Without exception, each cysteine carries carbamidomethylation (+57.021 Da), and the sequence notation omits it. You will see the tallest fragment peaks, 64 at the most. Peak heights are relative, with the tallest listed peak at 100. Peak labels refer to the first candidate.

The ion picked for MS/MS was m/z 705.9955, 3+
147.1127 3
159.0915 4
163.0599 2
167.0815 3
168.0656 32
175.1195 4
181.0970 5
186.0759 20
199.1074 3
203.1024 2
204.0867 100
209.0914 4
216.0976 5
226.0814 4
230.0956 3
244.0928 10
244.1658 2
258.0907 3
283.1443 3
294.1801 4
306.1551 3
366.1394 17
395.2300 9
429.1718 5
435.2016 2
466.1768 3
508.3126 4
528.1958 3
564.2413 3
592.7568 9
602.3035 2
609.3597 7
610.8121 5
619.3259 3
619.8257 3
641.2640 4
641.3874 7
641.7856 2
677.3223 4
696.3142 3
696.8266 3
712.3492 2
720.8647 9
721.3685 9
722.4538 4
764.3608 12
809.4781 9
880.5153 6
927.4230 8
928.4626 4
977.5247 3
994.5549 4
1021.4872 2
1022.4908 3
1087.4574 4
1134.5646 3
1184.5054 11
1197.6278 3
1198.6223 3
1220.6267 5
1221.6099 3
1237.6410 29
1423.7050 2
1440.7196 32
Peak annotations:
* 147.11 = y_1
* 168.07 = HexNAc-2H2O
* 186.08 = HexNAc-H2O
* 204.09 = HexNAc
* 216.10 = a_2
* 226.08 = b_2-H2O
* 244.09 = b_2
* 294.18 = y_2
* 366.14 = HexHexNAc
* 395.23 = y_3
* 429.17 = b_4
* 508.31 = y_4
* 528.20 = Hex2HexNAc
* 609.36 = y_5
* 619.33 = Y0++
* 619.83 = Y0++ isotope
* 720.86 = Y1++
* 721.37 = Y1++ isotope
* 809.48 = y_7
* 880.52 = y_8
* 977.52 = y_9-NH3
* 994.55 = y_9
* 1237.64 = Y0
* 1440.72 = Y1
Top candidate: NENASLTITFK carrying about 876 Da of N-glycan of unsettled composition, taking the precursor as the M+2 isotope peak (0.90)

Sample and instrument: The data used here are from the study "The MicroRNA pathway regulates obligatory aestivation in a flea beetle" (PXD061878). In terms of species, the sample is from Psylliodes chrysocephalus. Sample conditions: material: whole body, adult females (pool of 4). Proteolysis was carried out with trypsin. Precursors were fragmented using HCD; instrument: Q Exactive.